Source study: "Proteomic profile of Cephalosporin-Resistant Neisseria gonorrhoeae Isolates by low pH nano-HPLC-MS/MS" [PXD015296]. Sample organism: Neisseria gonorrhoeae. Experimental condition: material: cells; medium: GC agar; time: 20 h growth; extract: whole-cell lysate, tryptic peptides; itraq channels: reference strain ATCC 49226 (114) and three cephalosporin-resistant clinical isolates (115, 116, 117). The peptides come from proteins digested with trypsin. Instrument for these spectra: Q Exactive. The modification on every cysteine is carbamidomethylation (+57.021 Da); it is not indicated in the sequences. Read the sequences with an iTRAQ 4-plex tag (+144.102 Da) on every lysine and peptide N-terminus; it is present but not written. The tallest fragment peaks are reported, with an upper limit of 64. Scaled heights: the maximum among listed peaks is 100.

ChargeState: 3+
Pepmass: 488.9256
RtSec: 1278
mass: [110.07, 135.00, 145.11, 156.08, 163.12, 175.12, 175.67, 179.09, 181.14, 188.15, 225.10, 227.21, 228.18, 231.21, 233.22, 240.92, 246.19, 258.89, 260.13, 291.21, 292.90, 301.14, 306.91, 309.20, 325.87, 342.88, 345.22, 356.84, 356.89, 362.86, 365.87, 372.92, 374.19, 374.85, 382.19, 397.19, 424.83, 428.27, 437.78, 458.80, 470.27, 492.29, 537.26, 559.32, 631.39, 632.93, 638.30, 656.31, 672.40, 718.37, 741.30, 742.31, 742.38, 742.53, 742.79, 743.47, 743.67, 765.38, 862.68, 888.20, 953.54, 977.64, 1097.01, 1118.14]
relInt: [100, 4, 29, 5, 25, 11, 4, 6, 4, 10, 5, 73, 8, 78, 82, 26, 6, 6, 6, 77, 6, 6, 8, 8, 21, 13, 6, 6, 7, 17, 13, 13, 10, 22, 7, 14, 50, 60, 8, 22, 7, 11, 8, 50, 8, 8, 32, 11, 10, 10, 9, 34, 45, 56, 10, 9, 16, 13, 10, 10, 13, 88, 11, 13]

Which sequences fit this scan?
N(+0.98)HSATHLMHK (99%)

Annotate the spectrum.
291.21,y(1)+
428.27,y(2)+
559.32,y(3)+
672.40,y(4)+
260.13,b(1)+
397.19,b(2)+
656.31,b(5)+
537.26,b(4)-H2O+
638.30,b(5)-H2O+
110.07,Imm-H
145.11,whole tag

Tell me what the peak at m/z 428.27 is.
m/z 428.27 corresponds to y(2)+, i.e. the last 2 residues (HK), charge 1+.

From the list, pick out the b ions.
b1, b2 and b5.

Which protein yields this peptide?
Alanine--tRNA ligase (alaS, Q5F7C4), residues 561 to 570.